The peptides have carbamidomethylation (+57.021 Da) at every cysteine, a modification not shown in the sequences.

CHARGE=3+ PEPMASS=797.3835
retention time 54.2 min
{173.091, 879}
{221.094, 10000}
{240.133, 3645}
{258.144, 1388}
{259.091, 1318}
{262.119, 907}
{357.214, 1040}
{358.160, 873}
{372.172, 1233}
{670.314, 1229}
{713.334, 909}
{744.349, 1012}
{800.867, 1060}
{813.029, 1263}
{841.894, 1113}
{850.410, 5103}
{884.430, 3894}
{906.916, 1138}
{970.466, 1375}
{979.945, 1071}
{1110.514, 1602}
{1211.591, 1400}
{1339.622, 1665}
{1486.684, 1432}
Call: GTVVFQHDPETQFNVEELVAM (confidence 99%)
Modified residues: none | Calculated monoisotopic mass: 2389.1260 Da | Bond coverage: 10 of 20 | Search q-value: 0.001 | Species: Nezara viridula | Observed mass: 2389.129 Da | Order not shown by the fragments: G1-V3, F5-D8, P9-E10, E16-V19, A20-M21
Marked peaks: y2 221.094, b3-H2O 240.133, b3 258.144, EE internal 259.091, FN internal 262.119, b4 357.214, VEE internal 358.160, EEL internal 372.172, b12^2 670.314, b14^2 800.867, b15-NH3^2 841.894, b15^2 850.410, b8 884.430, b10 1110.514, b11 1211.591, b12 1339.622, b13 1486.684

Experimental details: Biological source: Nezara viridula. Experimental condition: material: salivary glands; sex and stage: mature female; extract: soluble protein extract, trypsin digest. The protease used was trypsin. Note that the instrument was Q Exactive Plus.